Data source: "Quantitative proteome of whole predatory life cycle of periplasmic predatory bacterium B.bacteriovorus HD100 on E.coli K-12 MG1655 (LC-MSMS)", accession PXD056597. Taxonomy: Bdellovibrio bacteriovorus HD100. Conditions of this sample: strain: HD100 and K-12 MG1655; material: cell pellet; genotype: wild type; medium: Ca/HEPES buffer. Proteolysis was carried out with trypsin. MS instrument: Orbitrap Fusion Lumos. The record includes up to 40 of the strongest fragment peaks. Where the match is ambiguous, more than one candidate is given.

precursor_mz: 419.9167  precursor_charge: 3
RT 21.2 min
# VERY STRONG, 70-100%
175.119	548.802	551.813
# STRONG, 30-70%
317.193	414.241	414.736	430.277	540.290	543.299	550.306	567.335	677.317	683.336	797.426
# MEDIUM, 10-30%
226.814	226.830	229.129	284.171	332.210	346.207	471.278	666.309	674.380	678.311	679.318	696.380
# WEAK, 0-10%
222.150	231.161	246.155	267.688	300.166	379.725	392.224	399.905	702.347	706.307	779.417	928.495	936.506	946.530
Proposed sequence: [TMTpro]-RTEHLAAR 99%
Molecular formula: C47[13C]7H93N17[15N]2O15; Calculated mass: 1256.7274 Da; Backbone bonds with an ion: 7 of 7; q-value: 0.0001; From protein: NOL1/NOP2/Sun domain family member 4 (Bd1019, Q6MP46); Taxon: Bdellovibrio bacteriovorus; Order taken from the database: none
Annotated peaks:
| m/z | ion |
|---|---|
| 175.119 | y1 |
| 229.129 | y2-NH3 |
| 231.161 | b1 2+ |
| 246.155 | y2 |
| 284.171 | y5 2+ |
| 300.166 | y3-NH3 |
| 317.193 | y3 |
| 346.207 | b3 2+ |
| 414.241 | precursor-NH3 3+ |
| 414.736 | b4 2+ |
| 430.277 | y4 |
| 471.278 | b5 2+ |
| 550.306 | y5-NH3 |
| 567.335 | y5 |
| 674.380 | b3-NH3 |
| 696.380 | y6 |
| 779.417 | y7-H2O |
| 797.426 | y7 |